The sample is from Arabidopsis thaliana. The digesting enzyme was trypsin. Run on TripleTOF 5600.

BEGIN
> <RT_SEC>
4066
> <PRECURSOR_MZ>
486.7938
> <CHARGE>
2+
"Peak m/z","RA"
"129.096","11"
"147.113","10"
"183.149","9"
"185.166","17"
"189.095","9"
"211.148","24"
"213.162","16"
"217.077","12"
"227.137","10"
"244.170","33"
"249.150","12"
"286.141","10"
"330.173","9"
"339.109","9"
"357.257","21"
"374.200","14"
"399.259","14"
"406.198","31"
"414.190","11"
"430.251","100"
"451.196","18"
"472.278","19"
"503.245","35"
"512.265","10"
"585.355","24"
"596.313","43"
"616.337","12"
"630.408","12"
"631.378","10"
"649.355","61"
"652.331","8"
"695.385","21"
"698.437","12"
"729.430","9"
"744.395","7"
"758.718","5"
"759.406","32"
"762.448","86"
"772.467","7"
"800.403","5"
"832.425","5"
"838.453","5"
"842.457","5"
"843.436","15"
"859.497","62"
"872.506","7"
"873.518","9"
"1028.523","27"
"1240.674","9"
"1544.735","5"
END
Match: LPLYEIPK - 98%
Modifications: none
Mass error: +4.0 ppm
Intensity explained: 49%
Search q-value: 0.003
Order not fixed by the main ion series: Y4-E5
Assignments:
mz,ion
147.113,y1
183.149,a2
211.148,b2
227.137,y2-NH3
244.170,y2
357.257,y3
406.198,internal LYE
430.251,y7++
616.337,b5
649.355,y5
729.430,b6
762.448,y6
842.457,y7-NH3
859.497,y7